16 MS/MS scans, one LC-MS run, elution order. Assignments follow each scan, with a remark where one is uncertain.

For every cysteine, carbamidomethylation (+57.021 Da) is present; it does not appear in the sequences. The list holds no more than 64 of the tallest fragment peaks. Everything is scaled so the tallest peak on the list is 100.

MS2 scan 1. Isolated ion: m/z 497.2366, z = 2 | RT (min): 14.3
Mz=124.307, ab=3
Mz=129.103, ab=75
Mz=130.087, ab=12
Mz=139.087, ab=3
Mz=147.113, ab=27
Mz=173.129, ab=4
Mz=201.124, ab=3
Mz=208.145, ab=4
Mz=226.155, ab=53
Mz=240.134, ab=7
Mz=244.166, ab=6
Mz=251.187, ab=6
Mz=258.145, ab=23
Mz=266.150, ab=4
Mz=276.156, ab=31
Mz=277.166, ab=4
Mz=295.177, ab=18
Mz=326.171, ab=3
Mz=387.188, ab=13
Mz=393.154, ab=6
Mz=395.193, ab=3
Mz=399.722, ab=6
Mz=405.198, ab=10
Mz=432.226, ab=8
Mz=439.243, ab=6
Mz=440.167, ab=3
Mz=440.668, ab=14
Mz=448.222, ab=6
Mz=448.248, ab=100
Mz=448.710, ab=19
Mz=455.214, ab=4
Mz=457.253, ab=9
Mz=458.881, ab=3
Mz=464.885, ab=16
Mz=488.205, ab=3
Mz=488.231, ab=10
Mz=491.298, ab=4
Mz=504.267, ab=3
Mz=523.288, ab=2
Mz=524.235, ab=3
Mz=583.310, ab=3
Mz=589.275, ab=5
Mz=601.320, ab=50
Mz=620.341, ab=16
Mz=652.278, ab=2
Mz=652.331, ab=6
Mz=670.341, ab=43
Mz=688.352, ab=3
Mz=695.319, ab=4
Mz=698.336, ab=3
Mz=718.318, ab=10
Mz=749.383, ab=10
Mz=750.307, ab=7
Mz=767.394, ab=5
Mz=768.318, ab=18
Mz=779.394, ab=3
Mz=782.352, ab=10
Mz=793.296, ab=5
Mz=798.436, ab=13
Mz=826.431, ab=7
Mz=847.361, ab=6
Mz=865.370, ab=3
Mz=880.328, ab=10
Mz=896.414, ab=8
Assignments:
147.113: y1
244.166: y2
488.231: y4
865.370: y7
750.307: b6
847.361: b7
129.103: y1-H2O
130.087: y1-NH3
226.155: y2-H2O
767.394: y7-H3PO4
523.288: b5-H3PO4
652.331: b6-H3PO4
749.383: b7-H3PO4
448.248: parent-H3PO4 2+
Proposed sequence: KLPS[Phospho]DEPK
Estimated confidence: 0.75
Runners-up: KPLS[Phospho]DEPK (confidence 0.05)
The peaks leave doubt about the order of one residue pair.

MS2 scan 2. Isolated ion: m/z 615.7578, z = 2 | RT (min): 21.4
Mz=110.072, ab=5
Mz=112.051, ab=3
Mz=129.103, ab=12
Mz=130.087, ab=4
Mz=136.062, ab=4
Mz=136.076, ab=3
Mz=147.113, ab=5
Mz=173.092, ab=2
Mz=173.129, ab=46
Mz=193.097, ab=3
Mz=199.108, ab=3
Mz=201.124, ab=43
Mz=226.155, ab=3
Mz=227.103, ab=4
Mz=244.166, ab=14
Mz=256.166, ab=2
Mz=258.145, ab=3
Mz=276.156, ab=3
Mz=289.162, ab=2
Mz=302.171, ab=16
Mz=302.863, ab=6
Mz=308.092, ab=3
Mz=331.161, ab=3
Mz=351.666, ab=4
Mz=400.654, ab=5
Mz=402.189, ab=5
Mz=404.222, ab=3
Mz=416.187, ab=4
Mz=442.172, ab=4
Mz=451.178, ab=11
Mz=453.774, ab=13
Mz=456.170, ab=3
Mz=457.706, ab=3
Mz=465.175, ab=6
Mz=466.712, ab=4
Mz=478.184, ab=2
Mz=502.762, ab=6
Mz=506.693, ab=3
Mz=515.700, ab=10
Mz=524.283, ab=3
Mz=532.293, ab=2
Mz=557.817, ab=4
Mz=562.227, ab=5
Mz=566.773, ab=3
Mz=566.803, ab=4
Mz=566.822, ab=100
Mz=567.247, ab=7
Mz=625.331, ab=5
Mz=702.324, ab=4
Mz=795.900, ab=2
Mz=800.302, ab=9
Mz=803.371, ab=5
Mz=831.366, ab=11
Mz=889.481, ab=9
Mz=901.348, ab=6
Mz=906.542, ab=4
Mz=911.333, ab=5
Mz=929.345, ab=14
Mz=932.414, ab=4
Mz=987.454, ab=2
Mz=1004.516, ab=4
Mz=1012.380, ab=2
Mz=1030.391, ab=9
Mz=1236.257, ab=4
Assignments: none made
Proposed sequence: unassigned

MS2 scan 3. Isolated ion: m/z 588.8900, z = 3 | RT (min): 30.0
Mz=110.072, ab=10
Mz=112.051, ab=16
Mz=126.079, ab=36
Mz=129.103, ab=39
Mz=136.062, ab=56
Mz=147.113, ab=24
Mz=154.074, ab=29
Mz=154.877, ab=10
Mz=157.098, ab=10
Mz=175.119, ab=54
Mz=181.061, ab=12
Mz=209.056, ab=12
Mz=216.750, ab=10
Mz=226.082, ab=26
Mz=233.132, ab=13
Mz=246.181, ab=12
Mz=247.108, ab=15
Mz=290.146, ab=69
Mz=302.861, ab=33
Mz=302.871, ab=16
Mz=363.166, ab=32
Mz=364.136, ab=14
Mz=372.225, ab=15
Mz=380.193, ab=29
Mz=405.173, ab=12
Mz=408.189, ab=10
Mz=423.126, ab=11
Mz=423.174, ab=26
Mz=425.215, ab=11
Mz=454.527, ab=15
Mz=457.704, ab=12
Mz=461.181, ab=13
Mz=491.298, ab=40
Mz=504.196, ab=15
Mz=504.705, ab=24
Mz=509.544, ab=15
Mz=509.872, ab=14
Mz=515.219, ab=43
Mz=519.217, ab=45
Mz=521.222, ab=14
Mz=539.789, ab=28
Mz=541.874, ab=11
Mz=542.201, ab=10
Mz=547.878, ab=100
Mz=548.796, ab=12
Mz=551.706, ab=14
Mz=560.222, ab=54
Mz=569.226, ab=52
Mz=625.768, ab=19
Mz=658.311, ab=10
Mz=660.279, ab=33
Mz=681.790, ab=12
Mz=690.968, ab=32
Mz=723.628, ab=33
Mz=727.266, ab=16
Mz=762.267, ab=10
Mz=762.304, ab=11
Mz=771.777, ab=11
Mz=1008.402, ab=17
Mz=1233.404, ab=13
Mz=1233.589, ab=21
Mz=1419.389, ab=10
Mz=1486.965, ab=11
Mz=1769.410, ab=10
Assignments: none made
Proposed sequence: no peptide assigned

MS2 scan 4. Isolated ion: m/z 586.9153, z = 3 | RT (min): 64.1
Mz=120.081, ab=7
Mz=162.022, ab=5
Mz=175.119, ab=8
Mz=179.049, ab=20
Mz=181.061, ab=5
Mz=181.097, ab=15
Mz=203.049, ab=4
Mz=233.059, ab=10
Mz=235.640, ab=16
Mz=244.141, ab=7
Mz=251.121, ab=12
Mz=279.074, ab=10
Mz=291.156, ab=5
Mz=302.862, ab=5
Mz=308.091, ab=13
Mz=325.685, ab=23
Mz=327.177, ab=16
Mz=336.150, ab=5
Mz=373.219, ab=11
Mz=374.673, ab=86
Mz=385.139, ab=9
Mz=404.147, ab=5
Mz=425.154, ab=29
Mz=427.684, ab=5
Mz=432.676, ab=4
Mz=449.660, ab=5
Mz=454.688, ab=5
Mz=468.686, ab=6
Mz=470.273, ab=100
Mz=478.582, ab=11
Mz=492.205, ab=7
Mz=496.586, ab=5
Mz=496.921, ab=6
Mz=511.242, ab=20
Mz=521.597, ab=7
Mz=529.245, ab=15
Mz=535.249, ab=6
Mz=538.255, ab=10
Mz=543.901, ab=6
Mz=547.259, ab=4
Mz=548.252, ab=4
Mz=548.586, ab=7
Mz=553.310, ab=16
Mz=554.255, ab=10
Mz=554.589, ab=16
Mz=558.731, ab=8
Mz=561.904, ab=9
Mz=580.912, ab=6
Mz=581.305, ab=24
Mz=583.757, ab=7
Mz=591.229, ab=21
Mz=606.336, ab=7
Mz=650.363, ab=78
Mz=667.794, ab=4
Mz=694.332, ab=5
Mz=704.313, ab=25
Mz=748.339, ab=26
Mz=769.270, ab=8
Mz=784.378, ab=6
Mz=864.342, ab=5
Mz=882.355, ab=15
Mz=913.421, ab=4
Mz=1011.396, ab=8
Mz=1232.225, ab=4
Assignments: none made
Proposed sequence: unidentified

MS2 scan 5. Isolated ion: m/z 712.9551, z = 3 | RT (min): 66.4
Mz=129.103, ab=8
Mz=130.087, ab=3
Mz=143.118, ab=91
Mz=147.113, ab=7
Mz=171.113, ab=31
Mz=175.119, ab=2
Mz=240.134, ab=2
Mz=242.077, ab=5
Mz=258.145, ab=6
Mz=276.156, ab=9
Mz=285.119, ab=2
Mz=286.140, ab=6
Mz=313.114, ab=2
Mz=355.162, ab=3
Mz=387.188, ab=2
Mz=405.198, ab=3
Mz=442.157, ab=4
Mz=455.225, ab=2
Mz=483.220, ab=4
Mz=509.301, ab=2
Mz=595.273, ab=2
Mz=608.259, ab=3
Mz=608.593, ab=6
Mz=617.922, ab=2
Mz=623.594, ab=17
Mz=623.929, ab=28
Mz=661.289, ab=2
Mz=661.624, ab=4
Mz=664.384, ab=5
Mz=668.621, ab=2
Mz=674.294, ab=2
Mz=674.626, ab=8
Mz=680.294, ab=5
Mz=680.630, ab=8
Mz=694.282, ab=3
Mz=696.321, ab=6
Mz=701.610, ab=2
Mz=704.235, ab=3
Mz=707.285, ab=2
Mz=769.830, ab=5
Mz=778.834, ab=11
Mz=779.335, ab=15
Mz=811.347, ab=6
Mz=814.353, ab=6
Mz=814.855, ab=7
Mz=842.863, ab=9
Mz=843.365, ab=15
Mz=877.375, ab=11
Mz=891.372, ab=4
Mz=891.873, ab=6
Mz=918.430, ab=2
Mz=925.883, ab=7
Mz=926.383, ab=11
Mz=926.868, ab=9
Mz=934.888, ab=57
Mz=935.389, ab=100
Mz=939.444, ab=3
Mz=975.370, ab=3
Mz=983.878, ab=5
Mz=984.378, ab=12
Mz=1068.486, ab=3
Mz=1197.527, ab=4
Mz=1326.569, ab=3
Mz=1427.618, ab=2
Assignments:
147.113: y1
276.156: y2
405.198: y3
891.372: y7
129.103: y1-H2O
130.087: y1-NH3
258.145: y2-H2O
387.188: y3-H2O
984.378: b8-H2O
707.285: parent-NH3 3+
Proposed sequence: NEEEDQKEDEEDQNEEK
Estimated confidence: 0.30
Runners-up: [Gln->pyro-Glu]-QNT[Phospho]AWEFEES[Phospho]PRSERK (confidence 0.25); [Gln->pyro-Glu]-QNT[Phospho]AWEFEESPRS[Phospho]ERK (confidence 0.15)

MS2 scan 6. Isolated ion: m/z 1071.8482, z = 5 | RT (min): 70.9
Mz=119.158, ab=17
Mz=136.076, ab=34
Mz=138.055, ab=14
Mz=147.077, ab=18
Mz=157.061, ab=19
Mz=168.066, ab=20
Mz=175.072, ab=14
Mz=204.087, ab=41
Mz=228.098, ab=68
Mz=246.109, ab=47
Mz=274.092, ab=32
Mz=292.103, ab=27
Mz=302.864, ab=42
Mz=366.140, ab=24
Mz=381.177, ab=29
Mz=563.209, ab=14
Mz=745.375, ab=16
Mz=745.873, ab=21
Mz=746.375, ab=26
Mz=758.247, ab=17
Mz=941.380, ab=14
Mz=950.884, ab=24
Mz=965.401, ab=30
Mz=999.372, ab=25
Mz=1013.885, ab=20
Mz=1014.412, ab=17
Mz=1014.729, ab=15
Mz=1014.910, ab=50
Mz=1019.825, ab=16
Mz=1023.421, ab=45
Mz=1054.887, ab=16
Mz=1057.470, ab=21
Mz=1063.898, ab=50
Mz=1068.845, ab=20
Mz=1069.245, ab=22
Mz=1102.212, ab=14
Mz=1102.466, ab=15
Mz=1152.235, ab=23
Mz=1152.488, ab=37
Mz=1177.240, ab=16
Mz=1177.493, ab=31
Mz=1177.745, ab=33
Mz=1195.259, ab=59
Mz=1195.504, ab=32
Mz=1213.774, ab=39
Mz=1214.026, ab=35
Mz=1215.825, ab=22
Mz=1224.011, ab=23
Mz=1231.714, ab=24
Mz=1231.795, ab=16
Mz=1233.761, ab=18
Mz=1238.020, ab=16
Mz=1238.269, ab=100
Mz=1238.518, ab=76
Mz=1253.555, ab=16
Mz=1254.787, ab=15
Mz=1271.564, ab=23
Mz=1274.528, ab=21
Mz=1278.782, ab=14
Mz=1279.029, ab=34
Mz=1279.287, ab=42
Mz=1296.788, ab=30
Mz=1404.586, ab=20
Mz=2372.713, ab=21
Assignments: none made
Proposed sequence: no confident match

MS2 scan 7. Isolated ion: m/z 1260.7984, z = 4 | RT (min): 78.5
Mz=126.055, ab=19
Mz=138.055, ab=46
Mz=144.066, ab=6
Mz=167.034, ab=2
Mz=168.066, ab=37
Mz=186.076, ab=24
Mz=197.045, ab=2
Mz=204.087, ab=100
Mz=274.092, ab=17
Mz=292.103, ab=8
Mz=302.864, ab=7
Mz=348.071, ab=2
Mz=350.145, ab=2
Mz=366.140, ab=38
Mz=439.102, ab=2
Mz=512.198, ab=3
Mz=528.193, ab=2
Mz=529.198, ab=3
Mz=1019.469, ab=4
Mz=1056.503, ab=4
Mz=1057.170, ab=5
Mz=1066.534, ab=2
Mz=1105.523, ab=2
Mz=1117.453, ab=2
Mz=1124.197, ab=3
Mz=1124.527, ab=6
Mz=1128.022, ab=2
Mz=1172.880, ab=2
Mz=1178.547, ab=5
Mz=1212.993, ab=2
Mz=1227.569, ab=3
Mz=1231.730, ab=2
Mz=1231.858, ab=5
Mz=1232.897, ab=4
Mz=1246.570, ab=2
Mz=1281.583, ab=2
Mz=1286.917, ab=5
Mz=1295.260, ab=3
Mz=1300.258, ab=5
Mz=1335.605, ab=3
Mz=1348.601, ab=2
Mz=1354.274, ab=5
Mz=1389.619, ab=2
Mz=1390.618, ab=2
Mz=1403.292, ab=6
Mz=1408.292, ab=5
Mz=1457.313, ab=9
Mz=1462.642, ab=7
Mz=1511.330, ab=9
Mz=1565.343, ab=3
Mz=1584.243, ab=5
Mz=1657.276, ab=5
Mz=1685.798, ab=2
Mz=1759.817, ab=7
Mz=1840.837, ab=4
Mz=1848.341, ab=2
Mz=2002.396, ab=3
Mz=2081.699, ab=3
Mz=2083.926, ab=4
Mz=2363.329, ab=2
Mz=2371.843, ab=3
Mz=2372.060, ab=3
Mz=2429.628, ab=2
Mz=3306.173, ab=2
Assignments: none made
Proposed sequence: no reliable match

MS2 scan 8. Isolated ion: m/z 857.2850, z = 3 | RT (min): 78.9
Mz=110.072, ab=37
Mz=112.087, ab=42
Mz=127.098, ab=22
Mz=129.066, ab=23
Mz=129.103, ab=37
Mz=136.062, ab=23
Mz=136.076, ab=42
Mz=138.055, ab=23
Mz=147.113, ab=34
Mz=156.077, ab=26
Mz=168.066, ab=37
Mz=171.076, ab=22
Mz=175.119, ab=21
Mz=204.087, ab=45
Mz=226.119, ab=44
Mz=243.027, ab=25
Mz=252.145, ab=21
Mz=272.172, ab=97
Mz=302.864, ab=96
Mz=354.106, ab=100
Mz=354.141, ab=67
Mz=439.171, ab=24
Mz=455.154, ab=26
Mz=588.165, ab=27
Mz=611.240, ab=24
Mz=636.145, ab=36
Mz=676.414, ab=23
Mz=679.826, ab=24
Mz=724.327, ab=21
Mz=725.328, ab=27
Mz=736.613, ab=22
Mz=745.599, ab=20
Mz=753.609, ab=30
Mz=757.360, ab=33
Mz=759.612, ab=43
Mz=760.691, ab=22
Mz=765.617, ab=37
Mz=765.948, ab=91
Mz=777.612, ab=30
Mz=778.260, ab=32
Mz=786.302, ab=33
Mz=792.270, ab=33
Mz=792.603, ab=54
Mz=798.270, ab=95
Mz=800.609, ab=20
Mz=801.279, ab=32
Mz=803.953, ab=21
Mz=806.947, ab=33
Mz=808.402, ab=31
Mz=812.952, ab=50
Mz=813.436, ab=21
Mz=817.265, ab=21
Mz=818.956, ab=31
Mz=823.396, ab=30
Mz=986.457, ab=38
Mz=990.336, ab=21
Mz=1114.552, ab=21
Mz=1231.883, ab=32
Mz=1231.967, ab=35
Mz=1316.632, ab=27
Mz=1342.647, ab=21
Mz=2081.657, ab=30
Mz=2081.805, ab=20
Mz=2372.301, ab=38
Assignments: none made
Proposed sequence: none found

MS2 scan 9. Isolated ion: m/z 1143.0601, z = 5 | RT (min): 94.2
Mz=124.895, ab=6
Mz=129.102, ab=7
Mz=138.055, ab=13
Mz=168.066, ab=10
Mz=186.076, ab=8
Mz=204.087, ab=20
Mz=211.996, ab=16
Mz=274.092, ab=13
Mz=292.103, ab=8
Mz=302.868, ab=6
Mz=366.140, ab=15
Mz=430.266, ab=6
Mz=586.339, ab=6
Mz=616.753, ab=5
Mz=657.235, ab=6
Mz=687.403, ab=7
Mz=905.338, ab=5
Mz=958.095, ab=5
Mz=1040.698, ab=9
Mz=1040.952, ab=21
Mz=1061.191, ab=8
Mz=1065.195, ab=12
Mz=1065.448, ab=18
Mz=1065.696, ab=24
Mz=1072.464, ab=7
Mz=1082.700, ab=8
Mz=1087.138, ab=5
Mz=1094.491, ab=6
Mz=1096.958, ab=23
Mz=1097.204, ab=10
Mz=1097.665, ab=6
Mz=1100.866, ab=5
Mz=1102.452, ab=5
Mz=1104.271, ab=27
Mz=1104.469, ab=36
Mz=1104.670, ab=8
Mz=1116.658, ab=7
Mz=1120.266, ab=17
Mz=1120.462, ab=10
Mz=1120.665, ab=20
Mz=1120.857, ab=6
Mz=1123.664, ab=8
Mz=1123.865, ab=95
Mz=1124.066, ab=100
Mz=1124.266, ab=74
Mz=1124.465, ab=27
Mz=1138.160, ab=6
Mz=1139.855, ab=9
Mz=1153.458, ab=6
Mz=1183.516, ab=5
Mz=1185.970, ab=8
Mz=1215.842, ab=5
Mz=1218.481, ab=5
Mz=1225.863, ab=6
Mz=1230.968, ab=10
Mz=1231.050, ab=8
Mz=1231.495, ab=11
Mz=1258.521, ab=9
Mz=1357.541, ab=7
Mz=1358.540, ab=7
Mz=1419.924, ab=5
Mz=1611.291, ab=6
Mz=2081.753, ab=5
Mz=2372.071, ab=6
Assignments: none made
Proposed sequence: none found

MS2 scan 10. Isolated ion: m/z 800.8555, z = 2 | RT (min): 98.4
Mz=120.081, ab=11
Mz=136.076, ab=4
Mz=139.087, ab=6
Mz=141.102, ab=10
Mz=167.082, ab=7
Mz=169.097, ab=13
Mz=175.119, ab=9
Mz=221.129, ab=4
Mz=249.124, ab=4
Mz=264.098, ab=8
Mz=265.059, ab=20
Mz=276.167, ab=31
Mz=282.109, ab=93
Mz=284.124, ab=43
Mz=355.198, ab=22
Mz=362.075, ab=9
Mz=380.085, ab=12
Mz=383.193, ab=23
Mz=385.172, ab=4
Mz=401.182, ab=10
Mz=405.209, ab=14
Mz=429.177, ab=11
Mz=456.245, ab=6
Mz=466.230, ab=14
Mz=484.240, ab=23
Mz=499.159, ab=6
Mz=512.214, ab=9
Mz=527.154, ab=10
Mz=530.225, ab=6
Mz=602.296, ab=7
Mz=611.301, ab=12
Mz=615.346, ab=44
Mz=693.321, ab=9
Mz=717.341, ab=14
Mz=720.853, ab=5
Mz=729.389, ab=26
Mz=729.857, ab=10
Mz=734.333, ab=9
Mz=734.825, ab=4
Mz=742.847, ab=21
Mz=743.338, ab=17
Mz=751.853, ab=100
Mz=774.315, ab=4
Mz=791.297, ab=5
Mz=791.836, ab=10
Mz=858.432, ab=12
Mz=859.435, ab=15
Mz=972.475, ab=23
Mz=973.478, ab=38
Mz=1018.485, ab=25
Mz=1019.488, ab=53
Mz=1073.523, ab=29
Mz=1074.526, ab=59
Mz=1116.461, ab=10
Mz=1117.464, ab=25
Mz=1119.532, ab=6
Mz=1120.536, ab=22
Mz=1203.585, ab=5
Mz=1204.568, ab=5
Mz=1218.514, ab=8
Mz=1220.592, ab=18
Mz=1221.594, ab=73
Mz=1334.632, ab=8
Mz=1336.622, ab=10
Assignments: none made
Proposed sequence: no confident match

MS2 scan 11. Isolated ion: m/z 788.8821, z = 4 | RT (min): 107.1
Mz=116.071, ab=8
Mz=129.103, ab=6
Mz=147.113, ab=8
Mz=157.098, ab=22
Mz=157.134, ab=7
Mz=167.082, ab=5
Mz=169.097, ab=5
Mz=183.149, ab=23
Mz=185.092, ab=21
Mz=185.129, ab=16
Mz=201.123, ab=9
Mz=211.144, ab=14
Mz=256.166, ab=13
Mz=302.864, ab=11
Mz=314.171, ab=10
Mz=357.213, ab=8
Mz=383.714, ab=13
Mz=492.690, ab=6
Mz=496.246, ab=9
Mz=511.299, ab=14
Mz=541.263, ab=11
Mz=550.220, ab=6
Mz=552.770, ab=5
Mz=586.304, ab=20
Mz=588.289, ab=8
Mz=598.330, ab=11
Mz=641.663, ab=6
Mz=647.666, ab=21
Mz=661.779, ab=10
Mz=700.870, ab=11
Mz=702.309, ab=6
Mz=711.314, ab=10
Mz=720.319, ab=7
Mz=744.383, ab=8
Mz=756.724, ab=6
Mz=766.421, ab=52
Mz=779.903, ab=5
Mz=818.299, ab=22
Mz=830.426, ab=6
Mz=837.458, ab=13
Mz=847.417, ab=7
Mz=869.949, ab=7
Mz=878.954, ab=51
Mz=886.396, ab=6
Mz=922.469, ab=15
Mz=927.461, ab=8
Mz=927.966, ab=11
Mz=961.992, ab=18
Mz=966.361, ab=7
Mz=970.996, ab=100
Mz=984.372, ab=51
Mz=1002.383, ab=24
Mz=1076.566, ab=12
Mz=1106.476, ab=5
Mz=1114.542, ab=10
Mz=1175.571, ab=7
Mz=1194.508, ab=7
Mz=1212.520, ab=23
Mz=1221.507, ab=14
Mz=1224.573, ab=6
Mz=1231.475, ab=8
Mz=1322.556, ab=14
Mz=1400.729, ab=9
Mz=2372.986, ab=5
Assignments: none made
Proposed sequence: unknown

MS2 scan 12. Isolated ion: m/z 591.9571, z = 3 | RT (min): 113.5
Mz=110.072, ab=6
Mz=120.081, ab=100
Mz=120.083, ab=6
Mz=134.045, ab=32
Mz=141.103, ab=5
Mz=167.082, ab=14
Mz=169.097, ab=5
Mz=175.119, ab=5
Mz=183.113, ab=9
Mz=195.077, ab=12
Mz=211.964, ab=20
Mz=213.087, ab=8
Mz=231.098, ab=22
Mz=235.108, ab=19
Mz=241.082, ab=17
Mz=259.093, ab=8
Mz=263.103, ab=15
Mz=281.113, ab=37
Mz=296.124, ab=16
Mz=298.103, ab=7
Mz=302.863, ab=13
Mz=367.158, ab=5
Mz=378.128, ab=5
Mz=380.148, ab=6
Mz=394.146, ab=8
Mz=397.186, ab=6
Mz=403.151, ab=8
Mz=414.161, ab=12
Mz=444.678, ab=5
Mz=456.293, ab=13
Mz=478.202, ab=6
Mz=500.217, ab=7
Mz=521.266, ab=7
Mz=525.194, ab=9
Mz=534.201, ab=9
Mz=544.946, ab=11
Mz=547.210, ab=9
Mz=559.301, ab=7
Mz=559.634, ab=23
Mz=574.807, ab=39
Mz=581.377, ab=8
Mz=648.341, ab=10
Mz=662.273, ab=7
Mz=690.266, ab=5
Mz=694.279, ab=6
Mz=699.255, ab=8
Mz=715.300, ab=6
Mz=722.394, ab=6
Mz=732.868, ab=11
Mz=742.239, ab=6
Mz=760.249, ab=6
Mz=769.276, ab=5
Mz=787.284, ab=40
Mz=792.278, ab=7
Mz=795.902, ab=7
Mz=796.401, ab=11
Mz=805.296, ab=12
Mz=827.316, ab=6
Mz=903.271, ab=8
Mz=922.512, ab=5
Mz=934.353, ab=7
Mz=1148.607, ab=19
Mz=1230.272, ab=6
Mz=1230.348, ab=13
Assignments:
175.119: y1
456.293: y4
722.394: y6
922.512: y8
1148.607: y10
574.807: y10 2+
648.341: y11 2+
183.113: b2-H3PO4
559.301: parent-H3PO4 3+
110.072: imm(H)
120.081: imm(F)
Proposed sequence: LS[Phospho]PTFPESIEHPLAR
Estimated confidence: 0.90
Monoisotopic mass: 1772.8499 Da
Explained intensity: 27%
Residues the ladder does not order: L1-T4, P6-E7, S8-I9, E10-H11, P12-A14

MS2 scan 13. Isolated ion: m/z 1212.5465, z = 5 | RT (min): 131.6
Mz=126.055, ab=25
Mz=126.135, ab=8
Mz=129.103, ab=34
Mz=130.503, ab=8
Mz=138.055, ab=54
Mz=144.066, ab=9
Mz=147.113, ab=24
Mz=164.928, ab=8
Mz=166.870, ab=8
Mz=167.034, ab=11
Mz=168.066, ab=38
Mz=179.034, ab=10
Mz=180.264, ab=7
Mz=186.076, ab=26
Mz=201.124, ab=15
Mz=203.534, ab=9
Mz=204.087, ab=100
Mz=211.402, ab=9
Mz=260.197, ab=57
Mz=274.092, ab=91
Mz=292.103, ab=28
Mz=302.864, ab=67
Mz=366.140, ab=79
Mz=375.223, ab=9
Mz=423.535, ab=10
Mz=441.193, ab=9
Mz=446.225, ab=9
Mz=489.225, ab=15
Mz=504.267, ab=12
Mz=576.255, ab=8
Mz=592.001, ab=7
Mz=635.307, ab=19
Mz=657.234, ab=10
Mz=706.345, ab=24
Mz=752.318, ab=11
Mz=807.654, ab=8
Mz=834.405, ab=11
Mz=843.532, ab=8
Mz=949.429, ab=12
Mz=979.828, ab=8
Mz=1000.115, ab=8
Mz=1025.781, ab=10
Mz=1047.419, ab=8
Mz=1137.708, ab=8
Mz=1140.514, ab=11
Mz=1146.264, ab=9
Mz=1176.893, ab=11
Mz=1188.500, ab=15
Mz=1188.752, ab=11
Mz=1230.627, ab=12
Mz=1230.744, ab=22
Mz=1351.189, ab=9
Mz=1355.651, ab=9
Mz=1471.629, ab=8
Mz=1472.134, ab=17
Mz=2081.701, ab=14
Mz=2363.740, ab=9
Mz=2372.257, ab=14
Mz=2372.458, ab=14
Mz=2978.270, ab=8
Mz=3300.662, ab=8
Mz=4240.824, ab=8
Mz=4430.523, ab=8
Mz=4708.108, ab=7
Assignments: none made
Proposed sequence: no peptide assigned

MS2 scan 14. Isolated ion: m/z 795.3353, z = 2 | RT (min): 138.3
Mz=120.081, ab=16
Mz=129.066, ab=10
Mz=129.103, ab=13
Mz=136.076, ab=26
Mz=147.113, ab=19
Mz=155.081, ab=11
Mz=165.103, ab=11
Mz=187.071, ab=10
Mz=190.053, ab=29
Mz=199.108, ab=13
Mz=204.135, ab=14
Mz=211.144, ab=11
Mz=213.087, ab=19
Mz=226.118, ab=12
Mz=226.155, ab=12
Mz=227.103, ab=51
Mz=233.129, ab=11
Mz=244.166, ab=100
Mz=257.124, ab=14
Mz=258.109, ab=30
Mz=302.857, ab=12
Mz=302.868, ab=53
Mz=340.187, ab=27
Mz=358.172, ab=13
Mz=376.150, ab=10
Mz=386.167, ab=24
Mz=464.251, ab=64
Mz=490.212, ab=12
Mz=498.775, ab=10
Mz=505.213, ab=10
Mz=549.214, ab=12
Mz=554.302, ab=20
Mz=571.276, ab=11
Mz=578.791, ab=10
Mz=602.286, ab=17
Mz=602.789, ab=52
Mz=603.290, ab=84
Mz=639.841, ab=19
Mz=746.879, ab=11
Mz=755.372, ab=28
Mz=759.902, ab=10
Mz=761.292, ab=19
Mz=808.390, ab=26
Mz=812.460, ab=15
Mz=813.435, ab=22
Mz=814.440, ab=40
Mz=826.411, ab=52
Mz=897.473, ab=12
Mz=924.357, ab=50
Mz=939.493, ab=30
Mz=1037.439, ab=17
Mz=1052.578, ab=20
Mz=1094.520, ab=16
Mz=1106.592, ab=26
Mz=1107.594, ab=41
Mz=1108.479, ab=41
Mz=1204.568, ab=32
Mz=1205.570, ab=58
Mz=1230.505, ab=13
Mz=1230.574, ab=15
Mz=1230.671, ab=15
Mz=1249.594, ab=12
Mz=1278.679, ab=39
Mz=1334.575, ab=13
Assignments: none made
Proposed sequence: unidentified

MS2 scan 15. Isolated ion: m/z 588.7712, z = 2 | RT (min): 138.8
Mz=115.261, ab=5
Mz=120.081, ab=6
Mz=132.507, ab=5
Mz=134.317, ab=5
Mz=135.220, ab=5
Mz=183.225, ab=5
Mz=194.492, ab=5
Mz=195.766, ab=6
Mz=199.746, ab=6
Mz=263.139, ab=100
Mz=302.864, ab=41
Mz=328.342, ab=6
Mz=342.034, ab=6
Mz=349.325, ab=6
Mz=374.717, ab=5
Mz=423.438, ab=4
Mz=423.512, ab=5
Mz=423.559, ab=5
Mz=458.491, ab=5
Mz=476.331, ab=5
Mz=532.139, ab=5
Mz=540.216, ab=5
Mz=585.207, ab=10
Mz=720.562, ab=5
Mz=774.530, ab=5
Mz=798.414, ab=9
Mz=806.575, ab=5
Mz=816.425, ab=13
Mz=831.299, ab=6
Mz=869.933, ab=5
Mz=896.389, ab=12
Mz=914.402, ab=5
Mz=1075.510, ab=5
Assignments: none made
Proposed sequence: no confident match

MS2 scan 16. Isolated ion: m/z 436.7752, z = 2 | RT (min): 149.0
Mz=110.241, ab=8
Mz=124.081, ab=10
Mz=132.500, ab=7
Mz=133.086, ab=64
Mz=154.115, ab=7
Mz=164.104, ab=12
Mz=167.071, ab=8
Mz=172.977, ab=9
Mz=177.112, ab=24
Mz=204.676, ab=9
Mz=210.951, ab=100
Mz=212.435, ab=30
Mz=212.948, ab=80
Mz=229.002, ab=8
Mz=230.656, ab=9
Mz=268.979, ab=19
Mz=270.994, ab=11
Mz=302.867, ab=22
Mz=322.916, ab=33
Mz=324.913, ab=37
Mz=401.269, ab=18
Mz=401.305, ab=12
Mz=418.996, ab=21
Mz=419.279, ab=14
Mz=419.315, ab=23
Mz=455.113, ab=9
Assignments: none made
Proposed sequence: not identified

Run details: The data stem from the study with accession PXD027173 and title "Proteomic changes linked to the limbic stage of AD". Origin (species): Homo sapiens. Postmortem brain regions affected in the limbic stage of Alzheimer's disease (Braak III-IV) were compared with control brains by global proteomics, acetylation stoichiometry and phosphoproteomics. The regions are total hippocampus, CA1, entorhinal cortex and perirhinal cortex. Only 7 runs are deposited here, all from Alzheimer's disease tissue, mostly phosphoproteome runs. Recorded for this sample: material: brain tissue, entorhinal cortex; clinical group: Alzheimer's disease (Braak stage III-IV); extract: Fe(III)-IMAC phosphopeptide enrichment. Protein cleavage by trypsin. Tandem mass spectra were obtained on Q Exactive HF by means of HCD fragmentation.